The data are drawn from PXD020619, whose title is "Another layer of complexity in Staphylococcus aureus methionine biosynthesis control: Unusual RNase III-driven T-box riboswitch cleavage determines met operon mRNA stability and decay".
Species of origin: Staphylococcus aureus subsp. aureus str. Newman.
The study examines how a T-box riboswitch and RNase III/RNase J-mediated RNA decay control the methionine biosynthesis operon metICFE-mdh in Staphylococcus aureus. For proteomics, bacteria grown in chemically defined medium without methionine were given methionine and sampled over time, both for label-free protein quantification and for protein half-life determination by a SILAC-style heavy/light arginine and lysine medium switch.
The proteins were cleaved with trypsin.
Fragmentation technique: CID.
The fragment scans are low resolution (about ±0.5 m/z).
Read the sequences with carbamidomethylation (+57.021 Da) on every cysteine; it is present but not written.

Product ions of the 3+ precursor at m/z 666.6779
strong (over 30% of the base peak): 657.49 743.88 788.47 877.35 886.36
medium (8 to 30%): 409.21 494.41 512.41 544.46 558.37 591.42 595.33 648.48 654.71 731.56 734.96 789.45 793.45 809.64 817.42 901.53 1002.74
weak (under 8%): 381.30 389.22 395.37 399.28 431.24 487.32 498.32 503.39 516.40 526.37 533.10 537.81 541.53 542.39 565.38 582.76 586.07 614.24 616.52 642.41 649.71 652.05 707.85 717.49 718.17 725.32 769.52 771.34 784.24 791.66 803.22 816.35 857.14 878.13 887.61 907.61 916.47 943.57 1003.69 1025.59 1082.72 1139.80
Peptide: LISVVPSIDTGVCDQQTR[Label:13C(6)15N(4)]
Certainty: 99%
Modifications: a heavy SILAC label on R18; Molecular formula: C77[13C]6H142N20[15N]4O30S; Precursor mass error: -0.4 ppm; Bond coverage: 10 of 17; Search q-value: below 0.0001; Species: Staphylococcus aureus
What each peak is:
395.37,b4-H2O
409.21,y6++
494.41,b5-H2O
512.41,b5
537.81,y9++
542.39,y4
591.42,b12++ or b6-H2O
595.33,y10++
652.05,y11++
657.49,y5
734.96,y13-H2O++
743.88,y13++
791.66,b8-H2O
809.64,b8
817.42,y6
886.36,y16++
916.47,y7
1025.59,b10
1082.72,b11